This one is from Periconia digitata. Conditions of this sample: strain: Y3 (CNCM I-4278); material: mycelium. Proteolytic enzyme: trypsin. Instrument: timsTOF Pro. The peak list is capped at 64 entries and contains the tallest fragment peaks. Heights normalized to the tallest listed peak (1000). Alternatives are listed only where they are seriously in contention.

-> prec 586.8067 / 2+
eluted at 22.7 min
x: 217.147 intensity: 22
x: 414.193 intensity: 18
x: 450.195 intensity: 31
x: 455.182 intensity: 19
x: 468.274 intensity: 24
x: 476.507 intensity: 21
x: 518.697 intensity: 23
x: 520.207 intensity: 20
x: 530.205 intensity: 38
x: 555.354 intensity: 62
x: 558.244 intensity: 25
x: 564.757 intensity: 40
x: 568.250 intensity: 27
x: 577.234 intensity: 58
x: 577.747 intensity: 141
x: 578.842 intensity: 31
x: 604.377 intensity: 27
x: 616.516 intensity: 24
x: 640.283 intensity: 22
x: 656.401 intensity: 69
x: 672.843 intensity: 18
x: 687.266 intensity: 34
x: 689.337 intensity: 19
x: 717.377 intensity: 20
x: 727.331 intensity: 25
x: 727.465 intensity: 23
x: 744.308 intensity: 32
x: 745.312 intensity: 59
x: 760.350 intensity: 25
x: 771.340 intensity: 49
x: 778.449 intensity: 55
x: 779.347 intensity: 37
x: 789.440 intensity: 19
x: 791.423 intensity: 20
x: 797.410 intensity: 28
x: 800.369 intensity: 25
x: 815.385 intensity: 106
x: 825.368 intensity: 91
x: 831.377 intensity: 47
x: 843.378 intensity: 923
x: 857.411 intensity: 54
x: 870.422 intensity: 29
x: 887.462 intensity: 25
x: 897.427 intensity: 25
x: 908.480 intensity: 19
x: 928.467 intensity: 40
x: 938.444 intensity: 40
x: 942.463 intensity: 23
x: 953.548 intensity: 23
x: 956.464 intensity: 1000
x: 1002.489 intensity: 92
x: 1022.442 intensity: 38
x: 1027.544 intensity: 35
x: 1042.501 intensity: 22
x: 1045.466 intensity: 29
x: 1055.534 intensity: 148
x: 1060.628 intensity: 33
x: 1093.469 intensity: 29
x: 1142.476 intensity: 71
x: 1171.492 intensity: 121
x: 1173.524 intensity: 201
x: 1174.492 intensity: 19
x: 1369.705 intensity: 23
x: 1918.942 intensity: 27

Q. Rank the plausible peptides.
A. {"GKQDEEGVIVV": 0.98}

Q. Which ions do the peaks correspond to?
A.
mz,ion
558.244,b_5
744.308,b_7
815.385,a_8
825.368,b_8-H2O
843.378,b_8
928.467,a_9
938.444,b_9-H2O
956.464,b_9
1055.534,b_10

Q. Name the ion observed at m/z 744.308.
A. The ion b_7 accounts for m/z 744.308: the first 7 residues (GKQDEEG), charge 1+.